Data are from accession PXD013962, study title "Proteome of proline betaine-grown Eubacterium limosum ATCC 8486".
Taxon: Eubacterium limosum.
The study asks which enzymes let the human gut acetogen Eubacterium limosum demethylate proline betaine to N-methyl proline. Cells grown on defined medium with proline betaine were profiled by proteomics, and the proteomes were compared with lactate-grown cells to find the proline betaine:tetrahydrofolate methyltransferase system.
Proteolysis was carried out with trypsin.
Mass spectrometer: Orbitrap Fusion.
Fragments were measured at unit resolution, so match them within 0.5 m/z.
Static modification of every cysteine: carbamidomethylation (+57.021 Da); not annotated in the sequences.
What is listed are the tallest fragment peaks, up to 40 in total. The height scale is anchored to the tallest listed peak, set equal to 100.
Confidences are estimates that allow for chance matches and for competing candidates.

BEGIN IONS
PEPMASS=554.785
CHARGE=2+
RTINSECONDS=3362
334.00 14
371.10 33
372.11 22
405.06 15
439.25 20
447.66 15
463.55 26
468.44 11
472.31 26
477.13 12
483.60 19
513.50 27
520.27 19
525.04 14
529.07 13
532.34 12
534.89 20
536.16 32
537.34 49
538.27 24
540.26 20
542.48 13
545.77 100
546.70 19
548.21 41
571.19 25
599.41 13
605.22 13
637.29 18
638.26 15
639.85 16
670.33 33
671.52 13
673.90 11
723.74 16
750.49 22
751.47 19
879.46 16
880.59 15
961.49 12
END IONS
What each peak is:
439.25,y3 +YTR
538.27,y4 +V
637.29,y5 +V
750.49,y6 +I
879.46,y7 +E
472.31,b4
571.19,b5 +V
670.33,b6 +V
520.27,y4-H2O
545.77,precursor-H2O++
671.52,b6 isotope
Sequences that fit:
#1 DNEIVVYTR: confident, 99%
Mods: none | Chemical formula: C48H77N13O17 | Protein match: XRE family transcriptional regulator (B2M23_19735, A0AAC9W501) | Protein positions: 69-77 | Precursor neutral mass: 1107.555 Da